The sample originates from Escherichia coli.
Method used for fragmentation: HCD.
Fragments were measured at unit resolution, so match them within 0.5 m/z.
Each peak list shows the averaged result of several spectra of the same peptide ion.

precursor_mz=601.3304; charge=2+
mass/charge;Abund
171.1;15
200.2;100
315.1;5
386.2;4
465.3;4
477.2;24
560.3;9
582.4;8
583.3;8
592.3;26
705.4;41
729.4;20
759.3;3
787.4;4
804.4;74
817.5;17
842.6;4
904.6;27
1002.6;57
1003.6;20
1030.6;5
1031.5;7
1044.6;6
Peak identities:
- y4, 477.2
- y5 +D, 592.3
- y6 +L, 705.4
- y7 +V, 804.4
- y9 +VV, 1002.6
- b2 +AQ, 200.2
- y7-NH3, 787.4
- a6, 582.4
- y9 iso1, 1003.6
Top hit: AQVVVLDSNTR
Confidence: almost certain, 99%
Mods: none | Formula: C50H88N16O18 | Organism: Escherichia coli | Order taken from the database: A1-Q2, S8-R11